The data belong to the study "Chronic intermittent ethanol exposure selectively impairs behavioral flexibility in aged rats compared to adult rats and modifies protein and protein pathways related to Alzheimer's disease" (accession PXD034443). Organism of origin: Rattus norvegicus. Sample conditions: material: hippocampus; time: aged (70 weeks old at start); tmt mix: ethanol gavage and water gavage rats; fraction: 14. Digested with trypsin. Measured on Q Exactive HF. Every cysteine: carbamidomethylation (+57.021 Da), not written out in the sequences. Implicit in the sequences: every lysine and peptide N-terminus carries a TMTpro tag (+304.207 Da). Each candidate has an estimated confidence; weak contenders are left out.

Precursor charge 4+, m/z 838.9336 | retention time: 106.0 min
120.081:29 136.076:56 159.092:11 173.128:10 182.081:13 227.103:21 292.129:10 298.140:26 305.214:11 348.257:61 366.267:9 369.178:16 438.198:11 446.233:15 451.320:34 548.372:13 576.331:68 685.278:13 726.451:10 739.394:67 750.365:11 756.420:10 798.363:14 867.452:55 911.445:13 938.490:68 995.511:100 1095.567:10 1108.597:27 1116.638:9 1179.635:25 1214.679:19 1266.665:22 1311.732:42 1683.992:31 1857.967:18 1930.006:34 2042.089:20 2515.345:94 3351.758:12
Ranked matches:
1. EAAYQAGLASPENSEQLIIALEPEAASIY (90%)
PTMs: only the fixed ones | Elemental formula: C143[13C]7H235N33[15N]2O51 | Calculated monoisotopic mass: 3351.7047 Da | Mass error: +0.2 ppm | Intensity explained: 54% | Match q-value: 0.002 | Source protein: Heat shock 70 kDa protein 12A (Hspa12a, A0A8I6A691) | Taxon: Rattus norvegicus | Termini: one end was not made by the enzyme | Order not shown by the fragments: E1-A3, P11-E22, P23-I28
Peak identities: 182.081 y1+ | 750.365 y7+ | 576.331 b3+ | 739.394 b4+ | 867.452 b5+ | 938.490 b6+ | 995.511 b7+ | 1108.597 b8+ | 1179.635 b9+ | 1266.665 b10+ | 227.103 int. PE | 292.129 int. YQ | 298.140 int. PEA | 369.178 int. PEAA | 685.278 int. PENSEQ | 136.076 imm(Y) | 305.214 tag ion